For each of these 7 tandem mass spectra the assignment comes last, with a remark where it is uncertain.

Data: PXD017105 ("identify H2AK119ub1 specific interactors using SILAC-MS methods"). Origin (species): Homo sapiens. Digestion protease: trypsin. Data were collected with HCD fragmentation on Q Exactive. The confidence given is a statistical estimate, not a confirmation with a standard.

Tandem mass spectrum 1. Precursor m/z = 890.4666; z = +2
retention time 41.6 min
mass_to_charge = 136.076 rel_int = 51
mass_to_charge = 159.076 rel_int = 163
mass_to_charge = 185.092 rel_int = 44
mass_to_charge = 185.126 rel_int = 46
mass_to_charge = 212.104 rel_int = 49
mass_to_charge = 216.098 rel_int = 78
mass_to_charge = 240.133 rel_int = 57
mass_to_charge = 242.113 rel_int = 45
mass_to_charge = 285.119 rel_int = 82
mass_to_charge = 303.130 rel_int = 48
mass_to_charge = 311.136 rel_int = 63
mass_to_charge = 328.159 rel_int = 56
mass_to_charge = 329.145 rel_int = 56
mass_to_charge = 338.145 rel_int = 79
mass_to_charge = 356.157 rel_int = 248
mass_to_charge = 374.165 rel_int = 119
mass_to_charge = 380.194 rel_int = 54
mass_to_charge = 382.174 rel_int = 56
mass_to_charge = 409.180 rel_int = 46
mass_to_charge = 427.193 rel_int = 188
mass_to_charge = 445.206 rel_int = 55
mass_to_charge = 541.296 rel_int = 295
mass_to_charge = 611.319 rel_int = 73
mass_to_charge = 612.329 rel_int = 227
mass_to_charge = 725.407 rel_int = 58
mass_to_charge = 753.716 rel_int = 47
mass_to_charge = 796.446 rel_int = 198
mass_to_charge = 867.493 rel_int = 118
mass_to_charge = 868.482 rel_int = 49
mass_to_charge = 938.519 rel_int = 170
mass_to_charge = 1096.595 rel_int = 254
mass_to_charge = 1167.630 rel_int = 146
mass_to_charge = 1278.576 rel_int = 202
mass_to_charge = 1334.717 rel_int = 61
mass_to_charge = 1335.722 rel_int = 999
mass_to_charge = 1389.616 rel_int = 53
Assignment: SGASAAPAASAAAALAPSATR(+10) 99%
Interpreted peaks:
185.126,y1
541.296,y5
612.329,y6
725.407,y7
796.446,y8
867.493,y9
938.519,y10
1096.595,y12
1167.630,y13
1335.722,y15
216.098,b3
303.130,b4
374.165,b5
445.206,b6
611.319,y14-17(2+)
285.119,b4-18
356.157,b5-18
427.193,b6-18
159.076,int(AS)
185.092,int(PS)
240.133,int(AAP)

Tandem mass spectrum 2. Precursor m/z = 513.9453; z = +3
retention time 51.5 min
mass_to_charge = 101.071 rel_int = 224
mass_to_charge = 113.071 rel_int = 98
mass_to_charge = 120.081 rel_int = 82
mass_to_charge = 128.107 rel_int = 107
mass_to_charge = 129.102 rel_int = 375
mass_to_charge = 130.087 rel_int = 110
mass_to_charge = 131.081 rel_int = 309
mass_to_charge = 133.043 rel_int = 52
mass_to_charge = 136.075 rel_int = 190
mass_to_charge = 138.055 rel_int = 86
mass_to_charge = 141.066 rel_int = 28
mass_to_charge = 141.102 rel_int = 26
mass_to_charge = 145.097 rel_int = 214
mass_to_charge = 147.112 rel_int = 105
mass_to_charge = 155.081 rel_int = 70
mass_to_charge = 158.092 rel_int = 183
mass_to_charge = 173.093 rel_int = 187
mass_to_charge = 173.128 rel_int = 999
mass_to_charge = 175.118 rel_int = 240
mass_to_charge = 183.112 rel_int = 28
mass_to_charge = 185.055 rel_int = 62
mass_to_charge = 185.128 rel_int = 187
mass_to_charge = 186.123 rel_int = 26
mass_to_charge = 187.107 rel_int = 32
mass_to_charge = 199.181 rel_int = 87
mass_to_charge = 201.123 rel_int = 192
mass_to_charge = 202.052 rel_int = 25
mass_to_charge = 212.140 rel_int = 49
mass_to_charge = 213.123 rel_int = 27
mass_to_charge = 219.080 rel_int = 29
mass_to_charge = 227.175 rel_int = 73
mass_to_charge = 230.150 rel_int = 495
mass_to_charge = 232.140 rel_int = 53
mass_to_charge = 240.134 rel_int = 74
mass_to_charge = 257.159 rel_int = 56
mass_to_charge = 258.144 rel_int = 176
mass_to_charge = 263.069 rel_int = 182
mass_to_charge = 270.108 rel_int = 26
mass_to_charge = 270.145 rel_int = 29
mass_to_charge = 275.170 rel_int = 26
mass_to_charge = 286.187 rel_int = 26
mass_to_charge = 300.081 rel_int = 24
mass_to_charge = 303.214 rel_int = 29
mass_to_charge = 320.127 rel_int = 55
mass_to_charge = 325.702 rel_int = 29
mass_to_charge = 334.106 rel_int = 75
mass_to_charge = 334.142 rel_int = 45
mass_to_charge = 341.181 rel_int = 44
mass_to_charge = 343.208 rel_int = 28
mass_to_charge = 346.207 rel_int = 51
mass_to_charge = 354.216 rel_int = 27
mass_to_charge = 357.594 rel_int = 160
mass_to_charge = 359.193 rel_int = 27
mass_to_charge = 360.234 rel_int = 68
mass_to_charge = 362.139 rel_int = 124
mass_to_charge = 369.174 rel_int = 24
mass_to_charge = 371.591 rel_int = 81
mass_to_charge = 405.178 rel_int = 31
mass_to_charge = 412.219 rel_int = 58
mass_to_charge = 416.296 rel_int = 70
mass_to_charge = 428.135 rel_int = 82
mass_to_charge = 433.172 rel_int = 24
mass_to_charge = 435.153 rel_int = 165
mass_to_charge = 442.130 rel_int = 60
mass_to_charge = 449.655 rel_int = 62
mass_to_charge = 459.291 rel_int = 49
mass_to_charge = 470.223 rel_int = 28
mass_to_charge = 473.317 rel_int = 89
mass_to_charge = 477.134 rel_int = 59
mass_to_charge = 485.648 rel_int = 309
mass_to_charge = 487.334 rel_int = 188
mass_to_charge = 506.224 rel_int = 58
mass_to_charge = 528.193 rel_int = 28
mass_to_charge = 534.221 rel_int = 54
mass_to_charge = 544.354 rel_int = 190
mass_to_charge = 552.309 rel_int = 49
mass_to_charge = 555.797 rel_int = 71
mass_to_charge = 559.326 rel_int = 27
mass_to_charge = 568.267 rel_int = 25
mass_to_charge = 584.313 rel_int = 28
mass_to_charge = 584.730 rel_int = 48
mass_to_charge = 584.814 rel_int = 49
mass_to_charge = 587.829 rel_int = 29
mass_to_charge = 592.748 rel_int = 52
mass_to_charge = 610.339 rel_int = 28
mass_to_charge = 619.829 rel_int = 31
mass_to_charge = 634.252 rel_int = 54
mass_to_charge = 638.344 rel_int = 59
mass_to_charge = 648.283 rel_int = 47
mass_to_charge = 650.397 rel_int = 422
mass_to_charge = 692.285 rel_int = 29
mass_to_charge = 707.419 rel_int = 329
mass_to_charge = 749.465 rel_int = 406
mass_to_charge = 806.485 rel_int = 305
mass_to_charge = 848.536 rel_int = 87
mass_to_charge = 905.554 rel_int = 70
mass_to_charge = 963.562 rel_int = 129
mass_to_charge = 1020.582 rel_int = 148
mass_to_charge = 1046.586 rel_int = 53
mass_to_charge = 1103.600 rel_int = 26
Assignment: (cam)-TVTAM(ox)DVVYALKR 70%
Interpreted peaks:
175.118,y1
303.214,y2
416.296,y3
487.334,y4
650.397,y5
325.702,y5(2+)
749.465,y6
848.536,y7
963.562,y8
555.797,y9(2+)
258.144,b2
359.193,b3
692.285,b6
158.092,y1-17
286.187,y2-17
240.134,b2-18
341.181,b3-18
412.219,b4-18
131.081,a1
230.150,a2
320.127,int(TAM(ox))
334.106,int(AM(ox)D)
362.139,int(M(ox)DV)
433.172,int(AM(ox)DV)
435.153,int(TAM(ox)D)
136.075,Imm-Y

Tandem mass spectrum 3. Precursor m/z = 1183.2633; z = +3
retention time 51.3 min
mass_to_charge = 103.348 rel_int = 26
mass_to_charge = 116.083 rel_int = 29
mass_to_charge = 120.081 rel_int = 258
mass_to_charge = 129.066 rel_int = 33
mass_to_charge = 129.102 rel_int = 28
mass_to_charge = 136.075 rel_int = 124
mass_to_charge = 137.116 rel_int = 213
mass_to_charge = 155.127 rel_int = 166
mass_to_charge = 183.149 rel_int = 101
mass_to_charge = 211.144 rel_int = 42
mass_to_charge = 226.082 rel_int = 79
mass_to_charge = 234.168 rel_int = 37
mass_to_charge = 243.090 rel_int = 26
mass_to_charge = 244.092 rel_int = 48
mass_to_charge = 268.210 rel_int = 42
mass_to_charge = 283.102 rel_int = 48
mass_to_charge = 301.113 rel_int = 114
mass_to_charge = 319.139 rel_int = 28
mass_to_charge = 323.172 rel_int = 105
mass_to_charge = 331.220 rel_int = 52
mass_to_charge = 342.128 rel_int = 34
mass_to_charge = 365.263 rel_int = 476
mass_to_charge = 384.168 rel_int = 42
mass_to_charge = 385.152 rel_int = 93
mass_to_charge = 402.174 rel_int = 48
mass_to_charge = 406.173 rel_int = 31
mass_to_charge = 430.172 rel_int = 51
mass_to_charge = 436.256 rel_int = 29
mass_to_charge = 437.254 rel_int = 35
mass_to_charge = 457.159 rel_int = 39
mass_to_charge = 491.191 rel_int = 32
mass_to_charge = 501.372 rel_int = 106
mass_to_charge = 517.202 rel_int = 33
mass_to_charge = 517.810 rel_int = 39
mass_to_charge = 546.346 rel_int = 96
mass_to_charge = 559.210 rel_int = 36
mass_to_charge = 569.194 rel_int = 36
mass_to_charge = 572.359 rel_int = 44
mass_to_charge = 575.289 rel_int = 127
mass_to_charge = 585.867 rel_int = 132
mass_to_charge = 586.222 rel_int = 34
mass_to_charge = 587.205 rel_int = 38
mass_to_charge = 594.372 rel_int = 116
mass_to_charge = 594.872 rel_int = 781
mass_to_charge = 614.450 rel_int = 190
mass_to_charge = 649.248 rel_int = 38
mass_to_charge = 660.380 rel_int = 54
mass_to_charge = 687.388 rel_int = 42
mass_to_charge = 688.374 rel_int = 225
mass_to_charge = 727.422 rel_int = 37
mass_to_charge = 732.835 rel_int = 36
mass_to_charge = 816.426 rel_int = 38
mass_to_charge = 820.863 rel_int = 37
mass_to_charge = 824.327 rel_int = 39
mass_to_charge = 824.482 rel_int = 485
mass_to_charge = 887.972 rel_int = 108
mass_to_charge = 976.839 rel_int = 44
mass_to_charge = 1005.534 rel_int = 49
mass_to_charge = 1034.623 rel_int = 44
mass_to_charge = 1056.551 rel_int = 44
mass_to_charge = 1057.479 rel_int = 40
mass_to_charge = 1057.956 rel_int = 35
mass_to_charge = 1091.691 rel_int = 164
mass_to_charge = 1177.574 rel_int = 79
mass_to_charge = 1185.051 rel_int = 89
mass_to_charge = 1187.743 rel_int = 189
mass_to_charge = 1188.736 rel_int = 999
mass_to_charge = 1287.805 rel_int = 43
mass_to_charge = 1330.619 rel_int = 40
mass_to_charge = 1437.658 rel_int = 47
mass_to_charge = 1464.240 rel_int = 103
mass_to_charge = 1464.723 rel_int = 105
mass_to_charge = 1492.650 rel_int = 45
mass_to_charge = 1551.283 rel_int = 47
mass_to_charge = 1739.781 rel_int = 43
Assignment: ENGFSSPPQIK(+8)DEPEDDGYFVPPK(+8)EDIK(+8)PLK(+8) 90%
Interpreted peaks:
155.127,y1
268.210,y2
365.263,y3
501.372,y4
614.450,y5
1091.691,y9
546.346,y9(2+)
1188.736,y10
594.872,y10(2+)
1287.805,y11
244.092,b2
301.113,b3
1437.658,b13
137.116,y1-18
585.867,y10-18(2+)
226.082,b2-18
283.102,b3-18
430.172,b4-18
517.202,b5-18
1177.574,precursor-17(3+)
183.149,int(PL-28)
211.144,int(PL)
234.168,int(PK(+8))
319.139,int(NGF)
323.172,int(PPQ)
331.220,int(PPK(+8))
342.128,int(DEP)
406.173,int(NGFS)
436.256,int(PPQI)
572.359,int(PPQIK(+8))
575.289,int(PPK(+8)ED)
687.388,int(PPQIK(+8)D)
688.374,int(PPK(+8)EDI)
120.081,Imm-F
136.075,Imm-Y

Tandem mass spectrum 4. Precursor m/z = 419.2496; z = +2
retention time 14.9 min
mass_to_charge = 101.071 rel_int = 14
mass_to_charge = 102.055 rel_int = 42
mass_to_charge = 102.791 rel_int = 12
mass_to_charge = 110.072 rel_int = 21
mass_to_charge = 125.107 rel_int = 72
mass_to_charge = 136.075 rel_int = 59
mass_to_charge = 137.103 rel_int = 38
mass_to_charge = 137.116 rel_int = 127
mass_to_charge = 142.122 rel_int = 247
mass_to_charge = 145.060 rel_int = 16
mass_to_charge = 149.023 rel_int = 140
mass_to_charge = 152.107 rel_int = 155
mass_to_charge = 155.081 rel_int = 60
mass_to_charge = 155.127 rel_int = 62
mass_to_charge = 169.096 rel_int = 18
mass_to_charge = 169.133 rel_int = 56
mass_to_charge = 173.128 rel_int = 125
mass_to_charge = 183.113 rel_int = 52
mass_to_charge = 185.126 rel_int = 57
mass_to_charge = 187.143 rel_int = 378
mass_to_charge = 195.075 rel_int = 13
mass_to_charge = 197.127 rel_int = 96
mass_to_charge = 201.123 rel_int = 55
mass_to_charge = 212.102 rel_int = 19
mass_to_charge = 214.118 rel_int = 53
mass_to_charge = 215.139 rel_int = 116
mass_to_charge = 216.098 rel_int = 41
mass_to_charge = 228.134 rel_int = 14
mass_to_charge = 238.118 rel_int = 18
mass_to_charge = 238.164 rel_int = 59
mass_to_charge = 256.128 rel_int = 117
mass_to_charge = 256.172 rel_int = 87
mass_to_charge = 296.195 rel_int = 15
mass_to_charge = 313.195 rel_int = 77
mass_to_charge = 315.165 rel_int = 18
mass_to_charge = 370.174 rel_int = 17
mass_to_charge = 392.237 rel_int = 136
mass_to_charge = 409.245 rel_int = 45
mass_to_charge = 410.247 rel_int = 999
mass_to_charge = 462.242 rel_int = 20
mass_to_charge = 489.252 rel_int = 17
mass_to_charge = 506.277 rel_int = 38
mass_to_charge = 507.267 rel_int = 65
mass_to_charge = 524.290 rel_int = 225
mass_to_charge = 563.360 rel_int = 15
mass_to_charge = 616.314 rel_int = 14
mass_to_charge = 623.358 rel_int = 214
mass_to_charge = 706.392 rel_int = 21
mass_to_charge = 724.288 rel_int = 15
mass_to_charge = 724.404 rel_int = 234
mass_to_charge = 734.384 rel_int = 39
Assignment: LTVNPGTK(+8) 99%
Interpreted peaks:
155.127,y1
256.172,y2
313.195,y3
410.247,y4
524.290,y5
623.358,y6
724.404,y7
215.139,b2
137.116,y1-18
238.164,y2-18
392.237,y4-18
506.277,y5-18
507.267,y5-17
706.392,y7-18
197.127,b2-18
296.195,b3-18
187.143,a2
155.081,int(PG)
173.128,int(TV-28)
183.113,int(TV-18)
201.123,int(TV)
212.102,int(NP)
214.118,int(VN)
238.118,int(PGT-18)
256.128,int(PGT)
315.165,int(TVN)
370.174,int(NPGT)

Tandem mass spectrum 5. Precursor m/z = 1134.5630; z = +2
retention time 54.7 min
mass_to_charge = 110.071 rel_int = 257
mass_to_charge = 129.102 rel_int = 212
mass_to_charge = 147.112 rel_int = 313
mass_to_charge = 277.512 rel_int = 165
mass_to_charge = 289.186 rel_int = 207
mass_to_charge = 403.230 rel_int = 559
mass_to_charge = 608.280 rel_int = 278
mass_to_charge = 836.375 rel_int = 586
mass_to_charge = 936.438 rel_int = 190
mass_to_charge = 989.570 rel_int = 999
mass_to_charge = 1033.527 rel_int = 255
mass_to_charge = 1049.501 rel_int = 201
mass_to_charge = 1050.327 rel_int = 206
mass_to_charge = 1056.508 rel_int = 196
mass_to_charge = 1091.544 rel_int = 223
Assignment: (cam)-LGEHNIDVLEGNEQFINAAK 20%; LGEH(cam)NIDVLEGNEQFINAAK 10%; LGE(cam)HNIDVLEGNEQFINAAK 5%
Positional isomers that this scan does not fully resolve.
Interpreted peaks under the best match:
147.112,y1
289.186,y3
403.230,y4
1091.544,y10
1049.501,y19(2+)
608.280,b5
836.375,b7
129.102,y1-18
110.071,Imm-H

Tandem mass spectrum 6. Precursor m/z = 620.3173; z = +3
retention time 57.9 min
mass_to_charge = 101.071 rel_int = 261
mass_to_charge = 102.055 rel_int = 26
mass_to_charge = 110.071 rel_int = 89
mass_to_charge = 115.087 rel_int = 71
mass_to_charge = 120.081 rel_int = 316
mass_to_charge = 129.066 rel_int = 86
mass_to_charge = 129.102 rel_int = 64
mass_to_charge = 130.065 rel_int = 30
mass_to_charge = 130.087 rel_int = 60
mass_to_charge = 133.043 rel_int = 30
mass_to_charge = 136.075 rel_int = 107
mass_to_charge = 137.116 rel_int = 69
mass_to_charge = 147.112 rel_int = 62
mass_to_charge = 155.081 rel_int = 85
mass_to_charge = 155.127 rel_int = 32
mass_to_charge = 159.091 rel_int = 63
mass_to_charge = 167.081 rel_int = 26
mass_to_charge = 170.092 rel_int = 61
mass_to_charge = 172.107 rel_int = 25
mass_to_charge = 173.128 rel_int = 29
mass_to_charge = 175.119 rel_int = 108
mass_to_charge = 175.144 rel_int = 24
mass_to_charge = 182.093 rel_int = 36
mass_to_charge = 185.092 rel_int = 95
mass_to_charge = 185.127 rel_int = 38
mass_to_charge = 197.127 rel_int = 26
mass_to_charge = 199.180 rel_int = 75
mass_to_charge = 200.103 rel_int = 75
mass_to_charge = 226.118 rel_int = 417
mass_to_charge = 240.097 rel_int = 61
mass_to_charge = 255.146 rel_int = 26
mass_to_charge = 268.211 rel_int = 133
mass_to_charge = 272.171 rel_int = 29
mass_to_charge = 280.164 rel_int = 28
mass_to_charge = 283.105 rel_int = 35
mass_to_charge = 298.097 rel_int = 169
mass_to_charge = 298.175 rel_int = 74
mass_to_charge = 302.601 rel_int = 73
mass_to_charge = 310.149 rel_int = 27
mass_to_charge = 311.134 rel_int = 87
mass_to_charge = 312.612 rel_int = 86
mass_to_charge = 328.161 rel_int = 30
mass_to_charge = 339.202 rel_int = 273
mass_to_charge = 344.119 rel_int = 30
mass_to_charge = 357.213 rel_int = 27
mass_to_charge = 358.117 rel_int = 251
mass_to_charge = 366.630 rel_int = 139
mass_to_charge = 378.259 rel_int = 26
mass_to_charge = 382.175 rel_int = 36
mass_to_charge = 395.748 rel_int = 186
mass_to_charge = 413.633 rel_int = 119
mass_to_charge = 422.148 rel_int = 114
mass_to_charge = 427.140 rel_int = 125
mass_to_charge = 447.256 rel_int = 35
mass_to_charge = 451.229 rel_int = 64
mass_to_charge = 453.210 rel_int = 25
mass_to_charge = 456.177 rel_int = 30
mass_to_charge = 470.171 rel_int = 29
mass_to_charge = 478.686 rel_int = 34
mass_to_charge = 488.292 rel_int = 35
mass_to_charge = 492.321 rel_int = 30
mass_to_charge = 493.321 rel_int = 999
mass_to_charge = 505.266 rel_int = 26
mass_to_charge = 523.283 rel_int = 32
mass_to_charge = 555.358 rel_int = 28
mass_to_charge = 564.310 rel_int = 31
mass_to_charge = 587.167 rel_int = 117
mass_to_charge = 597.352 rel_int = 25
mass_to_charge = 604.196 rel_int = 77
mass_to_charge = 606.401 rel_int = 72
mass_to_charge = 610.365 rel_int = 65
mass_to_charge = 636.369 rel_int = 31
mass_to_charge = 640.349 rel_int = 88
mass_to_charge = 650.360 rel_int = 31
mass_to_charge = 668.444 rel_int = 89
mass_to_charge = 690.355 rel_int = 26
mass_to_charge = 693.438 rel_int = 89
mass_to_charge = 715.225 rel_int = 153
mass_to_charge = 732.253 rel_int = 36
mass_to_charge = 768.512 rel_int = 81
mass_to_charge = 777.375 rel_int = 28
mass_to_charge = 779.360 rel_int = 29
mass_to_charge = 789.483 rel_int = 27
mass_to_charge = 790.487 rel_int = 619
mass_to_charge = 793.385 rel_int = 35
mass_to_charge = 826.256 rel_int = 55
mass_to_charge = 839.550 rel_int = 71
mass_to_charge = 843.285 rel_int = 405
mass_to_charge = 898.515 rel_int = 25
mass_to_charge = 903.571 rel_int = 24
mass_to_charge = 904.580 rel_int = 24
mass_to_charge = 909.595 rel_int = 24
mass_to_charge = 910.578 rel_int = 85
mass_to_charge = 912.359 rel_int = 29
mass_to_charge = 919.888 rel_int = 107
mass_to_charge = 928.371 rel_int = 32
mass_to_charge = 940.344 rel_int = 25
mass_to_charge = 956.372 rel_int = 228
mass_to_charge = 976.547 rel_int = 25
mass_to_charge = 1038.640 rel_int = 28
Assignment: C(cam)HEC(cam)QQLLPSIPQLK(+8) 99%
Interpreted peaks:
155.127,y1
268.211,y2
493.321,y4
606.401,y5
693.438,y6
790.487,y7
395.748,y7(2+)
903.571,y8
298.097,b2
427.140,b3
587.167,b4
715.225,b5
358.117,b5(2+)
843.285,b6
422.148,b6(2+)
956.372,b7
478.686,b7(2+)
137.116,y1-18
378.259,y3-18
826.256,b6-17
413.633,b6-17(2+)
470.171,b7-17(2+)
133.043,a1
928.371,a7
167.081,int(PS-18)
185.092,int(PS)
226.118,int(PQ)
280.164,int(LPS-18)
298.175,int(LPS)
339.202,int(IPQ)
523.283,int(PSIPQ)
636.369,int(PSIPQL)
101.071,Imm-Q
102.055,Imm-E
110.071,Imm-H
904.580,y8 isotope

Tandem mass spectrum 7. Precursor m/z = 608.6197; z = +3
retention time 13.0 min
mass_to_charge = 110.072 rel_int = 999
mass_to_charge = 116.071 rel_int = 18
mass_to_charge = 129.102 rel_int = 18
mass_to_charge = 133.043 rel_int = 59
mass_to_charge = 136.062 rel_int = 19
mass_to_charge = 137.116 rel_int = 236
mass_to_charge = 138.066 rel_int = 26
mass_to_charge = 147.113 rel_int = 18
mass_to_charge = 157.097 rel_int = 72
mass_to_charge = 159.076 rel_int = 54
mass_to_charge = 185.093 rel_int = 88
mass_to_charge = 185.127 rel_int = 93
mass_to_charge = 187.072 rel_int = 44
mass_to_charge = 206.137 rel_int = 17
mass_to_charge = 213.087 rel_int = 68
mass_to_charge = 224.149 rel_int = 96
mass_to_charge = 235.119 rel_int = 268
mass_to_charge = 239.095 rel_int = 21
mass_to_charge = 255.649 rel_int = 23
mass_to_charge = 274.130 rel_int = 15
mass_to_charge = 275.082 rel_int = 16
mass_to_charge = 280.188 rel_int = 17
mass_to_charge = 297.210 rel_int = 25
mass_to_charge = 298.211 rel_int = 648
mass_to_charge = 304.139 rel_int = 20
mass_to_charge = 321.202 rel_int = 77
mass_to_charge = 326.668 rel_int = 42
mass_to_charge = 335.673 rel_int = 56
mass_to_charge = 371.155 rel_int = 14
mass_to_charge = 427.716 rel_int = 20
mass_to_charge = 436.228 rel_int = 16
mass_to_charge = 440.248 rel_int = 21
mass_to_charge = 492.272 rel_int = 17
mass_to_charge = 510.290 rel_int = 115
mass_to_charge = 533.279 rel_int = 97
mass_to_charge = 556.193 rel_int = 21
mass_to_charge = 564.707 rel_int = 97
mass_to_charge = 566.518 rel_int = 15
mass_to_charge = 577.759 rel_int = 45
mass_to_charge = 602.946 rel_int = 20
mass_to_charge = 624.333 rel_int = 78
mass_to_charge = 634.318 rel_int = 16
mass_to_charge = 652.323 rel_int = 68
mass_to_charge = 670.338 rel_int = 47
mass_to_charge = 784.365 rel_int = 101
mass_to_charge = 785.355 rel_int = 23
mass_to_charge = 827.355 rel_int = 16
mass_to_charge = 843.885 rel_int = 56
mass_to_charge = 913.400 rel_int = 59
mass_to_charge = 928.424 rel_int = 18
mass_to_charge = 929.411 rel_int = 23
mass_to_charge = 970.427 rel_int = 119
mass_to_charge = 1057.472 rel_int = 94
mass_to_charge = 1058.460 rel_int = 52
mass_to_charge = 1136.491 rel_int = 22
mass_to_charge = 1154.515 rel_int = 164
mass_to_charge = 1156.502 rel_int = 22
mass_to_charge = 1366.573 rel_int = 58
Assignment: HPSK(+8)PDPSGEC(cam)NPDLR(+10) 99%
Interpreted peaks:
185.127,y1
298.211,y2
510.290,y4
255.649,y4(2+)
624.333,y5
784.365,y6
913.400,y7
970.427,y8
1154.515,y10
577.759,y10(2+)
235.119,b2
670.338,b6
335.673,b6(2+)
427.716,b8(2+)
1136.491,y10-18
304.139,b3-18
440.248,b4-18
652.323,b6-18
326.668,b6-18(2+)
602.946,precursor-17(3+)
157.097,int(PS-28)
159.076,int(GE-28)
185.093,int(PS)
187.072,int(GE)
206.137,int(SK(+8)-18)
213.087,int(PD)
224.149,int(SK(+8))
275.082,int(C(cam)N)
321.202,int(PSK(+8))
371.155,int(PSGE)
436.228,int(SK(+8)PD)
533.279,int(PSK(+8)PD)
110.072,Imm-H
133.043,Imm-C(cam)